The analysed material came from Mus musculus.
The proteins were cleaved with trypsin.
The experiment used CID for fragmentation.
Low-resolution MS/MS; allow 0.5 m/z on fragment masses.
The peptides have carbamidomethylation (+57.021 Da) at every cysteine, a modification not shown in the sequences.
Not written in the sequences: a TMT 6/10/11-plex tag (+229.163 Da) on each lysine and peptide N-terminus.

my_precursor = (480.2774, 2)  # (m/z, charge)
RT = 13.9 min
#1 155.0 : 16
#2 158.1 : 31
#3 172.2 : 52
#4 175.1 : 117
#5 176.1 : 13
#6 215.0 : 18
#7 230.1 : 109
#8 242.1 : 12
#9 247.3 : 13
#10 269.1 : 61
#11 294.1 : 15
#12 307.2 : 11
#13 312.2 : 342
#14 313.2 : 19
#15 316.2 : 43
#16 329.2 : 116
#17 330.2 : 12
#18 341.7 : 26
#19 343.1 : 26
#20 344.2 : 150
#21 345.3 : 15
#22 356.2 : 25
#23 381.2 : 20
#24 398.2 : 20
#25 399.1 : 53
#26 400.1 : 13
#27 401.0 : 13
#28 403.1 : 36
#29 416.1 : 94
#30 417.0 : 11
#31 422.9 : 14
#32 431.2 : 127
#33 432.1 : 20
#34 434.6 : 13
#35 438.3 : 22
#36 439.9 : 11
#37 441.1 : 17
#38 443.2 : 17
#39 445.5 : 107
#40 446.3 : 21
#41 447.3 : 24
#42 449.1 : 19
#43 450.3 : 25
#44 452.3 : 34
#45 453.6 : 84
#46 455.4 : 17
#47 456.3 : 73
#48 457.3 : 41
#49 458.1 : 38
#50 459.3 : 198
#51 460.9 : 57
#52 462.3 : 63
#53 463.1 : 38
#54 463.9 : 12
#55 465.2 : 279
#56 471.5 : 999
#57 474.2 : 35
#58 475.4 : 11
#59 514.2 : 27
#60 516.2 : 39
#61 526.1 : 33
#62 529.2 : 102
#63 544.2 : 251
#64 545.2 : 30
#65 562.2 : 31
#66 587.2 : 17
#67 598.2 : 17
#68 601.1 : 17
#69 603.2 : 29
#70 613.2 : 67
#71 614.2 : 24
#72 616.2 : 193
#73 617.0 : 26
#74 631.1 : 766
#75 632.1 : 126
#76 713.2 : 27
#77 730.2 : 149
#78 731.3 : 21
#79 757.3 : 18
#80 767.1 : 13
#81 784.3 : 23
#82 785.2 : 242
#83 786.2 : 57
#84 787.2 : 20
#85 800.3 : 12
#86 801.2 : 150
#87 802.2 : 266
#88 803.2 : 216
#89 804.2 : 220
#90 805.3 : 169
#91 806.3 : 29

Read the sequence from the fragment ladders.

Precursor neutral mass is 958.540 Da (m/z 480.2774, charge state 2+).

y ions in order from the C-terminus, measured from water plus a proton (19.018):
y1 175.1: +156.1 = R
y3 329.2: +154.1 = possibly G + P
y4 416.1: +86.9 = S
y5 529.2: +113.1 = L/I
y6 616.2: +87.0 = S
MH+ - last y ion: 343.3 = N with the terminal +229.16

b ions, from the N-terminus, starting at a proton (1.007):
b1 344.2: +343.2 = N with the terminal +229.16
b2 431.2: +87.0 = S
b3 544.2: +113.0 = L/I
b4 631.1: +86.9 = S
b6 785.2: +154.1 = possibly G + P
Last b ion to whole peptide (MH+, less water): 156.3 = R

Reading, N- to C-terminus: NSLS{154.1}R (unresolved stretches are given as masses). Any L could be I.

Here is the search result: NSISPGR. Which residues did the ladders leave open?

154.1 = PG (calculated 154.074)
Peptide mass: 958.540 Da (calculated).

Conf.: 90%
Identified fragments:
- y1-NH3, 158.1
- y1, 175.1
- y3-NH3, 312.2
- a1, 316.2
- y3, 329.2
- b1, 344.2
- y4-NH3, 399.1
- y4-NH3+i, 400.1
- a2, 403.1
- y4, 416.1
- y4+i, 417.0
- b2, 431.2
- b2+i, 432.1
- precursor-H2O²⁺, 471.5
- a3, 516.2
- b3-H2O, 526.1
- y5, 529.2
- b3, 544.2
- b3+i, 545.2
- b4-H2O, 613.2
- y6, 616.2
- y6+i, 617.0
- b4, 631.1
- b4+i, 632.1
- b6, 785.2
- b6+i, 786.2